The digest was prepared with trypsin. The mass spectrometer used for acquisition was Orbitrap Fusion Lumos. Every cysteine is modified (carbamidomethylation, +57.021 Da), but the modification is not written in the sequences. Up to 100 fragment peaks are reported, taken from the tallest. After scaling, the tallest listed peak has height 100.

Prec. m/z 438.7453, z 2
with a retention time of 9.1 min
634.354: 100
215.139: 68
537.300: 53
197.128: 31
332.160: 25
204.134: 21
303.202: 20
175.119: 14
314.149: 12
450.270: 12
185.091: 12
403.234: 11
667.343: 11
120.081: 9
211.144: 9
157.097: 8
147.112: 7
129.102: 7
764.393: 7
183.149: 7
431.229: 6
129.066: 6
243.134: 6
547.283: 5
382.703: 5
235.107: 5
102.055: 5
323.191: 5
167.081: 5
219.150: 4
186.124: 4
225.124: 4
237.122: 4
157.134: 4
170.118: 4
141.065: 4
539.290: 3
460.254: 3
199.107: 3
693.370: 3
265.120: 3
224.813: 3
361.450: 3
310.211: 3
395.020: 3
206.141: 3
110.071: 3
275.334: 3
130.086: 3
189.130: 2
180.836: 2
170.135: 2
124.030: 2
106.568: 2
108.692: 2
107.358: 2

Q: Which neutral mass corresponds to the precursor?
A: Taking the proton mass 1.00728 off the m/z and then multiplying by 2 gives 875.476 Da.

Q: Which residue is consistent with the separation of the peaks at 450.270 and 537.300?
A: The step is 87.030; serine (S) has residue mass 87.032 and matches it.

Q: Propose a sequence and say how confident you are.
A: ELPSFVGK (99%)

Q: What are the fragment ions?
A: [(634.354, "y6"), (215.139, "a2"), (537.300, "y5"), (332.160, "internal PSF"), (204.134, "y2"), (303.202, "y3"), (314.149, "internal PSF-H2O"), (450.270, "y4"), (185.091, "internal PS"), (120.081, "immonium F"), (211.144, "internal LP"), (157.097, "internal VG"), (147.112, "y1"), (129.102, "y1-H2O"), (183.149, "internal LP-CO"), (431.229, "internal PSFV"), (243.134, "b2"), (235.107, "internal SF"), (102.055, "a1"), (167.081, "internal PS-H2O"), (186.124, "y2-H2O"), (225.124, "b2-H2O"), (130.086, "y1-NH3")]

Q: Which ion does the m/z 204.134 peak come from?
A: That's y2 at m/z 204.134, in other words the last 2 residues (GK), charge 1+.

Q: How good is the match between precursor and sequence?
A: Referenced to the computed m/z of 438.7449, the error is +0.9 ppm.